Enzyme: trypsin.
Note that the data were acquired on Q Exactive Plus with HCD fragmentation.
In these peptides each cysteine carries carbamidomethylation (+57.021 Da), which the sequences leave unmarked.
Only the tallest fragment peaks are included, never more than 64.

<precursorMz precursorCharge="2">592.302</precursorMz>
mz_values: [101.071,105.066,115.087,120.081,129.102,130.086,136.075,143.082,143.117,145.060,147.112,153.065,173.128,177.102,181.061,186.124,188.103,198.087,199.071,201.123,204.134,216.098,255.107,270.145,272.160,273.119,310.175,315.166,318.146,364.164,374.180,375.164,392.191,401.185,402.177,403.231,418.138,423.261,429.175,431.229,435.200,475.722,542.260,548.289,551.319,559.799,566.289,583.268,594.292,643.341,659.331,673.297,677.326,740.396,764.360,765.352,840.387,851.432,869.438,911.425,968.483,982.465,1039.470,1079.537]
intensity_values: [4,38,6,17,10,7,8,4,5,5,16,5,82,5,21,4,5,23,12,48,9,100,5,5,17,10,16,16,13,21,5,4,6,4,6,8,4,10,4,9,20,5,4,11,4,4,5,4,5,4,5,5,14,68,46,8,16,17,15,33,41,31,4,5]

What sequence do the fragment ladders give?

The precursor appears at m/z 592.302 with charge 2+; its neutral mass is 1182.589 Da.

Here is the y series, read from the C-terminus and starting from water plus a proton (19.018):
y1 147.112: +128.094 = K
y2 310.175: +163.063 = Y
y3 423.261: +113.086 = L/I
y5 643.341: +220.080 = a gap that may be G + Y (this step gives no order)
y6 740.396: +97.055 = P
y7 869.438: +129.042 = E
Gap between the last y ion and the whole peptide (MH+): 314.16 = a gap that may be K + W (this step gives no order)

b series | from N-terminus | start H+ (1.007):
b2 216.098: +215.091 = a gap that may be N + T, or Q + S (this step gives no order)
b3 315.166: +99.068 = V

Putting the steps together: [215.091 Da]VEP[220.080 Da]LYK. This is not a full sequence. Each L may be isoleucine.

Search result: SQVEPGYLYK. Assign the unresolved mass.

SQ weighs 215.091, for the gap of 215.091.
GY weighs 220.085, for the gap of 220.080.
The peptide's calculated mass is 1182.592 Da.

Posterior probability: 0.99
Ion assignments: {"Q immonium": 101.071, "y1-H2O": 129.102, "y1-NH3": 130.086, "Y immonium": 136.075, "y1": 147.112, "a2": 188.103, "b2-H2O": 198.087, "b2-NH3": 199.071, "b2": 216.098, "y2": 310.175, "b3": 315.166, "int(PGY)": 318.146, "y3": 423.261, "int(PGYL)": 431.229, "int(PGYLY)": 594.292, "y5": 643.341, "y6": 740.396, "y7-H2O": 851.432, "y7": 869.438, "y9-NH3": 1079.537}
Likely co-fragmented peptide: GSAGFSELACGK, charge 2, m/z 592.27; its peaks: b2 145.060, y2 204.134, b4 273.119, y3 364.164, y4 435.200, y6 677.326, y7 764.360, y8 911.425